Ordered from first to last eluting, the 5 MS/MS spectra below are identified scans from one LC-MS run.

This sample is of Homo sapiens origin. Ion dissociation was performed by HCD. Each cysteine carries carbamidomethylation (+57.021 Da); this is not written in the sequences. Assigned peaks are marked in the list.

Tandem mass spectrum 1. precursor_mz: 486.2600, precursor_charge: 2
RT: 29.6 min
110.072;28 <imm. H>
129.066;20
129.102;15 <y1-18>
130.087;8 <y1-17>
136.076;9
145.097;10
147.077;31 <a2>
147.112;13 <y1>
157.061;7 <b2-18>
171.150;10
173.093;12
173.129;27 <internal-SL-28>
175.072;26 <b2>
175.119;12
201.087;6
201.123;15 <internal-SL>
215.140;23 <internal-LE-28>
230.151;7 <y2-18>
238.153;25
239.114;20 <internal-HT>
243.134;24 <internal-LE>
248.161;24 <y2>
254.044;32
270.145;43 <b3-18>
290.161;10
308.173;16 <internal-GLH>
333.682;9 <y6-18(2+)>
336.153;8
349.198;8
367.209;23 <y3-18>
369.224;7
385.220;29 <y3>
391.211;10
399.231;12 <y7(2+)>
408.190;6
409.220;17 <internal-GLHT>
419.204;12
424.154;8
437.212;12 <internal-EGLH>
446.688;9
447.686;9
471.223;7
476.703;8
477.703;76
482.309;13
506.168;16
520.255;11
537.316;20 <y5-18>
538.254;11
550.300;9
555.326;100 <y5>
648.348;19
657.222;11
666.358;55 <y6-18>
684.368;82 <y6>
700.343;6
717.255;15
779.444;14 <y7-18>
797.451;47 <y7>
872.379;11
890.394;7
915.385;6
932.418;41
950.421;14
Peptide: SSLEGLHTK
Probability correct: 99%
Formula: C41H70N12O15
Bonds covered: 6 of 8
From protein: Nischarin (NISCH, Q9Y2I1)

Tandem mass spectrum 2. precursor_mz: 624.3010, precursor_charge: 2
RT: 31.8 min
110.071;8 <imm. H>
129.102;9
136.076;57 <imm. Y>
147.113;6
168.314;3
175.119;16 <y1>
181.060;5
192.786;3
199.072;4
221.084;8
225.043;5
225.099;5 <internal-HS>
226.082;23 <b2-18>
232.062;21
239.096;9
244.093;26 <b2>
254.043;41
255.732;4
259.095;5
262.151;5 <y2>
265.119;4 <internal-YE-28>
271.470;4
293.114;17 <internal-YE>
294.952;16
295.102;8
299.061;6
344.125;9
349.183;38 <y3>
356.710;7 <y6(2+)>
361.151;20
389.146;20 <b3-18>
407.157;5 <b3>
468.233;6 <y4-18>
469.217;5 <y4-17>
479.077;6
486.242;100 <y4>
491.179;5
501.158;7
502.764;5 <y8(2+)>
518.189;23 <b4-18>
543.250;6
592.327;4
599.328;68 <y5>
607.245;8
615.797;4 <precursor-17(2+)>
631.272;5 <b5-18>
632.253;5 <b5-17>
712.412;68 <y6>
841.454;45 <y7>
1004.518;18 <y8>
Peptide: ENYELIHSSR
Probability correct: 99%
Formula: C53H82N16O19
Bonds covered: 8 of 9
From protein: Nischarin (NISCH, Q9Y2I1)

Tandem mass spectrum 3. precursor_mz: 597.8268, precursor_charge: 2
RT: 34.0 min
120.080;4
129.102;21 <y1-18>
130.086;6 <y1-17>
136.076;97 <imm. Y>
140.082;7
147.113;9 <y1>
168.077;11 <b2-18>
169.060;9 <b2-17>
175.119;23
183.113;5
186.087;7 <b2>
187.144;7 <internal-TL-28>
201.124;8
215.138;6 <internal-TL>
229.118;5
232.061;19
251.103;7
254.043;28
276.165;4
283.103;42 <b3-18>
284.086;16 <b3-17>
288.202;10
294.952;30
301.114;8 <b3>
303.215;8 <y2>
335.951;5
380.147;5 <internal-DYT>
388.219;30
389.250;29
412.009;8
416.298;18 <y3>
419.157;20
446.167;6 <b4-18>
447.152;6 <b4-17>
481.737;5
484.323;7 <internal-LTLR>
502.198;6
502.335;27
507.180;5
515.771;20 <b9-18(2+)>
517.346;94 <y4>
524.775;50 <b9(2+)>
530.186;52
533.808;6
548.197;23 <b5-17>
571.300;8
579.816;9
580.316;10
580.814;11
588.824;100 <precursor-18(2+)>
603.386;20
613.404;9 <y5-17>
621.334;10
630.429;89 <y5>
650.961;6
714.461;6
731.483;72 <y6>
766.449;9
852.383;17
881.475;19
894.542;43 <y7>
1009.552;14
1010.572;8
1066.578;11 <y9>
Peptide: QGDYTLTLRK
Probability correct: 99%
Formula: C52H87N15O17
Bonds covered: 9 of 9
From protein: Phosphatidylinositol 3-kinase regulatory subunit gamma (PIK3R3, Q92569)

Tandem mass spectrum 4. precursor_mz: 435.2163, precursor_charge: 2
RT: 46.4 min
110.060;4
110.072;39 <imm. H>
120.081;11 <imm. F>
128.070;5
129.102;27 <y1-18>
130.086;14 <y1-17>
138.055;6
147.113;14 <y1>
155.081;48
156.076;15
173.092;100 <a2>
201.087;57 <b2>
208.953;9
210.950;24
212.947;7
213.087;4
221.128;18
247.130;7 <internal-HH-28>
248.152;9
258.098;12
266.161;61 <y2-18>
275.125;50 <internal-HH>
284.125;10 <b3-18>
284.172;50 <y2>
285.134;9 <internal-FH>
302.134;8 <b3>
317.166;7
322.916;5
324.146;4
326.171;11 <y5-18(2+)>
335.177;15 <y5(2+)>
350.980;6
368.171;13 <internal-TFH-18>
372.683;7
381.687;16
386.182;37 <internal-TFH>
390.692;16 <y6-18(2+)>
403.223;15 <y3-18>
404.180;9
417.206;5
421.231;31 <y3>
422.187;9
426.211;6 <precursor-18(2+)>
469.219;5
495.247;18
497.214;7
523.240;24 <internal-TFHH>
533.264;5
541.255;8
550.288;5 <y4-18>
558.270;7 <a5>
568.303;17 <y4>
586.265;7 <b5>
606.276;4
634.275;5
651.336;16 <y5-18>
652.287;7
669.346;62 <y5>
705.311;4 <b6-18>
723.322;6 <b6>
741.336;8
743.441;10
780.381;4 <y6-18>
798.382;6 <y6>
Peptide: AETFHHK
Probability correct: 99%
Formula: C39H56N12O11
Bonds covered: 6 of 6
From protein: tRNA (34-2'-O)-methyltransferase regulator WDR6 (WDR6, Q9NNW5)

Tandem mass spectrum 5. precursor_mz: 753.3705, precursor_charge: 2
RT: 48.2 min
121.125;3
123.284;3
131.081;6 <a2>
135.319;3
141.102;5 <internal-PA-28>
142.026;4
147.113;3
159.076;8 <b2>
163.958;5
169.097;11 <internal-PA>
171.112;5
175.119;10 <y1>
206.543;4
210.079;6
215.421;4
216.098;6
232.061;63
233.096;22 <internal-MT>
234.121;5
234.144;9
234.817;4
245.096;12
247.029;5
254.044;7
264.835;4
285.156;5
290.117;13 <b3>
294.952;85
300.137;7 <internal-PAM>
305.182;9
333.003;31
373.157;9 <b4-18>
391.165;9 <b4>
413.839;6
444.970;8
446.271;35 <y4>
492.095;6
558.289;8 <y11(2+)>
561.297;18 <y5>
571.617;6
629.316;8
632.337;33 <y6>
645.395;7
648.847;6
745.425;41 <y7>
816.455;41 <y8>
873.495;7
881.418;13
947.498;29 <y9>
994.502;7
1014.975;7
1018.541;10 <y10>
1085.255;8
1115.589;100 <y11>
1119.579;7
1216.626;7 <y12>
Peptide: SAMTPAMALADSAIR
Probability correct: 90%
Formula: C62H108N18O21S2
Bonds covered: 11 of 14
From protein: Insulin receptor substrate 4 (IRS4, O14654)